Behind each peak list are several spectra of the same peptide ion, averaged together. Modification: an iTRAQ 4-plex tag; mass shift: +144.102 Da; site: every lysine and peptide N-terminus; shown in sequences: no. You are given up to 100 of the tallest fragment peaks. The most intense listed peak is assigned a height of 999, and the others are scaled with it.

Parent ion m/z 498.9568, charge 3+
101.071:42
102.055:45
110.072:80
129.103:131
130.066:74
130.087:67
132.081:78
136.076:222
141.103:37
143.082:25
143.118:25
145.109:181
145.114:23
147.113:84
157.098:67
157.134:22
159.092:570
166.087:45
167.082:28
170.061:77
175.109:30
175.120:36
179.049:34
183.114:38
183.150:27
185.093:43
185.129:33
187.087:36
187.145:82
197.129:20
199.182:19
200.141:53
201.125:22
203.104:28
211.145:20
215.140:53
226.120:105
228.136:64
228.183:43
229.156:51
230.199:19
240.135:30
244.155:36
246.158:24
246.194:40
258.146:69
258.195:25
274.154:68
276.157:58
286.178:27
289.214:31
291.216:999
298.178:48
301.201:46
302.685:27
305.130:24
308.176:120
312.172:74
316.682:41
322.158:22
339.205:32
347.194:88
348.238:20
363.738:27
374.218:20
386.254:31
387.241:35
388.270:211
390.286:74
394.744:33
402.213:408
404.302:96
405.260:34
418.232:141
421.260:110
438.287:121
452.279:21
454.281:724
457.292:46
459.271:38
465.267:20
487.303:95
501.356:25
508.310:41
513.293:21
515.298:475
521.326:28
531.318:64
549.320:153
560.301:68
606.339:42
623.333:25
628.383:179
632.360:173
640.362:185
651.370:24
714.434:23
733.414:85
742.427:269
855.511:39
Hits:
  EQILNIWYK	99%
Explained intensity: 54%
Order not shown by the fragments: none
Annotated peaks: 291.216 -> y1 +K; 454.281 -> y2 +Y; 640.362 -> y3 +W; 274.154 -> b1 +E; 402.213 -> b2 +Q; 515.298 -> b3 +I; 628.383 -> b4 +L; 742.427 -> b5 +N; 855.511 -> b6 +I; 623.333 -> y3-NH3; 312.172 -> y3-NH3++; 246.158 -> a1; 374.218 -> a2; 487.303 -> a3; 714.434 -> a5; 200.141 -> internal-LN-CO; 228.136 -> internal-LN; 101.071 -> imm Q; 102.055 -> imm E; 136.076 -> imm Y; 159.092 -> imm W; 145.109 -> tag ion

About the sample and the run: Source species: Plasmodium falciparum. Fragmentation technique: HCD.